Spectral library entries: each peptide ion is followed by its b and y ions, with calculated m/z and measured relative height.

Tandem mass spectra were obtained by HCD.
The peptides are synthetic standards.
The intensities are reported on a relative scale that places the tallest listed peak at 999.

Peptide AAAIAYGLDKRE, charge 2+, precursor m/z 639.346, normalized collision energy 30
<pre>
143.0815  187 b2
148.0604  83 y1
214.1186  666 b3
304.1616  42 y2
327.2027  354 b4
359.1981  21 y6(2+)
398.2398  166 b5
432.2565  416 y3
440.7298  125 y7(2+)
476.2484  250 y8(2+)
532.7904  312 y9(2+)
547.2834  104 y4
561.3031  42 b6
565.8195  21 b11(2+)
568.3090  312 y10(2+)
603.8275  83 y11(2+)
618.3246  21 b7
660.3675  62 y5
717.3890  583 y6
880.4523  708 y7
951.4894  999 y8
1064.5735  125 y9
1135.6106  62 y10
</pre>

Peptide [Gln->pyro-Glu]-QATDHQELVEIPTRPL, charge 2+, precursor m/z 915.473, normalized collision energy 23
<pre>
229.1547  20 y2
385.2558  20 y3
486.3035  20 y4
536.2100  130 b5
583.3562  999 y5
664.2686  130 b6
696.4403  240 y6
716.4014  190 y12(2+)
773.9149  40 y13(2+)
793.3111  170 b7
801.3995  240 b14(2+)
824.4387  20 y14(2+)
825.4828  290 y7
849.9259  30 b15(2+)
924.5513  170 y8
1005.4636  220 b9
1037.6354  140 y9
1134.5062  270 b10
1166.6780  140 y10
1247.5902  579 b11
1294.7366  110 y11
</pre>

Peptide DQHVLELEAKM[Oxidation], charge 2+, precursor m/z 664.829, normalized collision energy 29
<pre>
166.0532  400 y1
244.0928  120 b2
294.1482  400 y2
365.1853  500 y3
381.1517  999 b3
480.2201  739 b4
482.7404  30 b8(2+)
494.2279  140 y4
518.2589  20 b9(2+)
543.2866  769 y9(2+)
582.3064  40 b10(2+)
593.3042  330 b5
607.3120  380 y5
722.3468  320 b6
736.3546  190 y6
835.4308  200 b7
849.4387  569 y7
948.5070  280 y8
964.4734  300 b8
1035.5105  260 b9
1085.5659  110 y9
1163.6055  50 b10
</pre>

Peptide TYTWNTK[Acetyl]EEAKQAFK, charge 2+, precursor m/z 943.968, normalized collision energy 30
<pre>
147.1128  210 y1
265.1183  579 b2
294.1812  400 y2
365.2183  320 y3
366.1660  519 b3
493.2769  320 y4
560.8035  20 y9(2+)
611.3273  80 y10(2+)
621.3719  270 y5
666.2882  80 b5
668.3488  330 y11(2+)
692.4090  300 y6
761.3884  599 y12(2+)
811.9123  999 y13(2+)
821.4516  310 y7
893.4440  130 y14(2+)
950.4942  529 y8
1120.5997  509 y9
1221.6473  659 y10
1266.5637  30 b10
1335.6903  799 y11
1521.7697  230 y12
1522.7173  110 b12
1593.7544  70 b13
1622.8173  120 y13
</pre>

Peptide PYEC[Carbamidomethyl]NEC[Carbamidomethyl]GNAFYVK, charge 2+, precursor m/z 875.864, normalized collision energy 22
<pre>
147.1128  470 y1
246.1812  599 y2
261.1234  699 b2
390.1660  689 b3
409.2445  819 y3
550.1966  410 b4
556.3130  390 y4
627.3501  260 y5
664.2396  220 b5
681.2843  150 y11(2+)
741.3930  100 y6
745.8056  440 y12(2+)
793.2821  480 b6
798.4145  519 y7
827.3372  559 y13(2+)
953.3128  220 b7
958.4451  999 y8
1010.3342  30 b8
1087.4877  420 y9
1124.3772  150 b9
1195.4143  370 b10
1201.5306  529 y10
1342.4827  460 b11
1361.5613  909 y11
1490.6039  999 y12
1505.5460  310 b12
1604.6145  280 b13
1653.6672  160 y13
</pre>

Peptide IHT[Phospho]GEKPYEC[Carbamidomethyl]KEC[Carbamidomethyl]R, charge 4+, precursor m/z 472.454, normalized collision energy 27
<pre>
175.1190  50 y1
251.1503  450 b2
296.6472  30 y4(2+)
335.1496  170 y2
376.6625  300 y5(2+)
381.1637  410 y8(3+)
423.8620  50 y9(3+)
432.1643  80 b3
441.1838  50 y6(2+)
464.1922  290 y3
485.8834  100 y11(3+)
503.7233  40 b8(2+)
522.7155  230 y7(2+)
546.2214  30 y12(3+)
568.2446  70 b9(2+)
571.2419  999 y8(2+)
591.9077  989 y13(3+)
618.2283  150 b5
635.2894  120 y9(2+)
728.3214  100 y11(2+)
746.3233  30 b6
752.3178  90 y5
881.3604  90 y6
1044.4237  50 y7
1141.4764  30 y8
</pre>

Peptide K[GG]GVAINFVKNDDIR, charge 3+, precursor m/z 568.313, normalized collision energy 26
<pre>
175.1190  40 y1
288.2030  999 y2
300.1666  50 b2
349.2032  20 b6(2+)
380.7010  60 y6(2+)
399.2350  130 b3
403.2299  20 y3
422.7374  40 b7(2+)
430.2352  20 y7(2+)
470.2722  70 b4
472.2716  20 b8(2+)
503.7694  30 y8(2+)
518.2569  30 y4
560.7909  60 y9(2+)
583.3562  90 b5
617.3329  70 y10(2+)
632.2998  190 y5
652.8515  260 y11(2+)
697.3992  120 b6
702.3857  180 y12(2+)
708.3675  799 b12(2+)
730.8964  270 y13(2+)
760.3948  260 y6
844.4676  140 b7
859.4632  60 y7
943.5359  90 b8
</pre>

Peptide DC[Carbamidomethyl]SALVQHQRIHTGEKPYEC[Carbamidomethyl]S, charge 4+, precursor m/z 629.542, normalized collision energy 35
<pre>
106.0499  330 y1
266.0805  999 y2
276.0649  999 b2
363.0969  110 b3
395.1231  120 y3
434.1340  50 b4
547.2181  40 b5
558.1865  20 y4
581.2740  80 y14(3+)
598.2855  30 b10(2+)
604.2560  30 y10(2+)
655.2392  320 y5
656.9830  170 y16(3+)
694.6777  170 y17(3+)
718.3568  210 y18(3+)
747.3674  500 y19(3+)
783.3342  50 y6
802.8779  150 y13(2+)
871.4073  250 y14(2+)
935.4366  180 y15(2+)
969.3982  60 y8
979.4867  30 b17(2+)
984.9709  150 y16(2+)
1041.5129  50 y17(2+)
1070.4459  60 y9
</pre>